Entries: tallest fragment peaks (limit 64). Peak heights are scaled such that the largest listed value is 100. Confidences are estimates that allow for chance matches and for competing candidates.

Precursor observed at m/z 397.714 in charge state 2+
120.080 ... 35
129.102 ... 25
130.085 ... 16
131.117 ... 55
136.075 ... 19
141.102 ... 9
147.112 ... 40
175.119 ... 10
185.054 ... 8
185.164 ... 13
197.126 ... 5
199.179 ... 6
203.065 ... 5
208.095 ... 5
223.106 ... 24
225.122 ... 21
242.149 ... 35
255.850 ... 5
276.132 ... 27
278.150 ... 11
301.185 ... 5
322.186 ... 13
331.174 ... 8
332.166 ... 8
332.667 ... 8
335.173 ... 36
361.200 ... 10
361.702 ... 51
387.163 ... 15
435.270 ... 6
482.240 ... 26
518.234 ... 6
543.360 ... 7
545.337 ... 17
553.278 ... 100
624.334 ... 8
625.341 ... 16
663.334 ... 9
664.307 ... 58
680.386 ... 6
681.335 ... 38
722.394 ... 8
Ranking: {"LQAFGMK": "near certain"}
Mods: none; Formula: C36H59N9O9S; Bonds covered: 6 of 6; From protein: D-3-phosphoglycerate dehydrogenase (phdh-1, O17626); Taxon: Caenorhabditis elegans
Peak identities: y5 at 553.278; y6-17 at 664.307; y1 at 147.112; y6 at 681.335; y3 at 335.173; b2 at 242.149; imm. F at 120.080; int AFG at 276.132; y4 at 482.240; y1-18 at 129.102; b2-17 at 225.122; y1-17 at 130.085; y2 at 278.150

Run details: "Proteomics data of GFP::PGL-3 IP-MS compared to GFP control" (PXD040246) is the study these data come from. The sample analysed here came from Caenorhabditis elegans. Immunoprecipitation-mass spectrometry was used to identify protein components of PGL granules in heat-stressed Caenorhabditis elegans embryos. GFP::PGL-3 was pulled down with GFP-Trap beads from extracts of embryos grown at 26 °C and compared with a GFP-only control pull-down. Embryo extracts incubated with GFP-Trap beads, washed, boiled in SDS buffer, SDS-PAGE and in-gel digestion; nanoLC (C18, 73-min gradient) on Orbitrap Exploris 480 with FAIMS Pro (CV -45/-65), DDA, label-free quantification. Digestion: trypsin. Peptides were fragmented with HCD and the spectra were recorded on Orbitrap Exploris 480.